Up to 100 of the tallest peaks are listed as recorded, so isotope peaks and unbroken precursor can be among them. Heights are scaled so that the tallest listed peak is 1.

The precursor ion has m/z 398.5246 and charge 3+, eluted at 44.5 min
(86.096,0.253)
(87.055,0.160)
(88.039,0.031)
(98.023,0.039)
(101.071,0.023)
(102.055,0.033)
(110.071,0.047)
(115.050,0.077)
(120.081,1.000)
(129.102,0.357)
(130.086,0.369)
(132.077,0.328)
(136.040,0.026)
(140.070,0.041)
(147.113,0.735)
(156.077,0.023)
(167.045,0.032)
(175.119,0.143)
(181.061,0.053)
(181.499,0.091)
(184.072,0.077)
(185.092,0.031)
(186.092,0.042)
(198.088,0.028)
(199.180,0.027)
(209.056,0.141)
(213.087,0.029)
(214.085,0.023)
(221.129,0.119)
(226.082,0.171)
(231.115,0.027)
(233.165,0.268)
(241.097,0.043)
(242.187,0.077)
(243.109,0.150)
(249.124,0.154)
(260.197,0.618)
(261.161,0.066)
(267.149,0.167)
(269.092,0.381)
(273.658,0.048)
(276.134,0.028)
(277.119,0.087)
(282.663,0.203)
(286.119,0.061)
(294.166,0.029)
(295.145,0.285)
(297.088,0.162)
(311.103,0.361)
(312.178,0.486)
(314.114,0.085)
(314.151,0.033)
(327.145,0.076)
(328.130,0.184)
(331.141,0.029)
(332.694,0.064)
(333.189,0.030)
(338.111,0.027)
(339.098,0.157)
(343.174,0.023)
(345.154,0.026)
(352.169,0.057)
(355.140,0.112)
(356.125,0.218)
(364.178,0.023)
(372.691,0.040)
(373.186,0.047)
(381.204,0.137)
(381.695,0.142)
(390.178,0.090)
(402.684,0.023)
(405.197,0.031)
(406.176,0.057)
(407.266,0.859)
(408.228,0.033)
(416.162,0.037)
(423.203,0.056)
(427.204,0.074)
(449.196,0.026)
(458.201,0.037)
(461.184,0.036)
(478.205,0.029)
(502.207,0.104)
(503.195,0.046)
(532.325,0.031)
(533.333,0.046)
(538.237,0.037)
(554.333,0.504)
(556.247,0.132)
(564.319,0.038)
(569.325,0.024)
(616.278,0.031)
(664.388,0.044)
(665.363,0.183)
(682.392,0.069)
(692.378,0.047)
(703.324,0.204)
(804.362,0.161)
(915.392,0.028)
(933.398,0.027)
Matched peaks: 86.096 = imm L/I; 88.039 = imm D; 102.055 = imm E; 110.071 = imm H; 120.081 = imm F; 175.119 = y1; 233.165 = a2; 261.161 = b2; 294.166 = y2-18; 312.178 = y2; 402.684 = y6(2+); 427.204 = y3; 458.201 = y7-18(2+); 538.237 = y4-18; 556.247 = y4; 804.362 = y6; 915.392 = y7-18; 933.398 = y7
First choice: LFETFEDHR [99%]
Elemental formula: C54H76N14O17
Monoisotopic mass: 1192.5513 Da
Error: +0.6 ppm
Explained intensity: 22%
Cleavages seen: 6 of 8
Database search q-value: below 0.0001
Protein: Calcium-dependent protein kinase 1 (CDPK2A, S8F5F3)
Residues: 336-344
Protein's organism: Toxoplasma gondii
Measured neutral mass: 1192.552 Da
Residues whose order the peaks leave open: L1-F2, T4-F5

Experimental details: The sample comes from Toxoplasma gondii ME49. Recorded for this sample: strain: ME49; extract: in-gel tryptic digest. Proteins were digested with trypsin. Spectra from Orbitrap Eclipse.